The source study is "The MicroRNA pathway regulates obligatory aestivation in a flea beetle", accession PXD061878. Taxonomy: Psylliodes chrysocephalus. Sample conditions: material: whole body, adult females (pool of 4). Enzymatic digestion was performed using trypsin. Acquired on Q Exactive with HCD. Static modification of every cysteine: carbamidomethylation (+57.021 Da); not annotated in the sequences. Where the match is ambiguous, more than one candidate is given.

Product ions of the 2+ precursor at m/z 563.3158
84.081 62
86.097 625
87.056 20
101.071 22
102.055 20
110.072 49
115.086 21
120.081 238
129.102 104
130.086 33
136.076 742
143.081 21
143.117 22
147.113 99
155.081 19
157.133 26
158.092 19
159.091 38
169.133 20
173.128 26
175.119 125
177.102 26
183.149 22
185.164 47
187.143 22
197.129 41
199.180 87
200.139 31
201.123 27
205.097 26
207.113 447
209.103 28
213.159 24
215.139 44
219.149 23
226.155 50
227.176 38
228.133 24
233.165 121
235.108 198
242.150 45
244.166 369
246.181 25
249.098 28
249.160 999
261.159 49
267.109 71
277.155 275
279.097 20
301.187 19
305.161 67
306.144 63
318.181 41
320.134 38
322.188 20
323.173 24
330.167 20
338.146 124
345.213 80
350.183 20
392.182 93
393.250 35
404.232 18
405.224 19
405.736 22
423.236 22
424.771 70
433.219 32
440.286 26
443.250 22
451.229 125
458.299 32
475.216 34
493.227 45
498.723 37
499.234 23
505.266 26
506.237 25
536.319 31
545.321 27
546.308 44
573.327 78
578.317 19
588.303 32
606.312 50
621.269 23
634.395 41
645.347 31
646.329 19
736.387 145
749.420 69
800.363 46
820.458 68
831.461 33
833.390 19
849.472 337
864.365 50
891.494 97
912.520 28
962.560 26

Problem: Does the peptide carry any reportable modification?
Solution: No modification to report.

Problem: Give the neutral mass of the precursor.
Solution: Take the m/z, subtract 1.00728, multiply what remains by 2, and you get 1124.617 Da.

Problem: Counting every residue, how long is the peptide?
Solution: Length: 9 residues.

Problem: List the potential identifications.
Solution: YILYDLTPK
Estimated confidence: confident

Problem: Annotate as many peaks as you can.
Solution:
ion	m/z
y1 +K	147.113
y2 +P	244.166
y3 +T	345.213
y4 +L	458.299
y5 +D	573.327
y6 +Y	736.387
y7 +L	849.472
y8 +I	962.560
b2 +YI	277.155
y1-18	129.102
y1-17	130.086
y2-18	226.155
y4-18	440.286
y7-18	831.461
a2	249.160
int(LT-28)	187.143
int(LT-18)	197.129
int(IL-28)	199.180
int(LT)	215.139
int(IL)	227.176
int(YD)	279.097
int(DLT)	330.167
int(LYD)	392.182
int(YDLT)	493.227
int(ILYD)	505.266
immonium K-17	84.081
immonium L/I	86.097
immonium Y	136.076

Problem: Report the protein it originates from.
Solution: Tripeptidyl-peptidase 2 (PSYICH_LOCUS4448, A0A9P0CNZ8), residues 1000 to 1008.

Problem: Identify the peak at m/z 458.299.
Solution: The peak at m/z 458.299 is assigned to y4, which represents the last 4 residues (LTPK), charge 1+.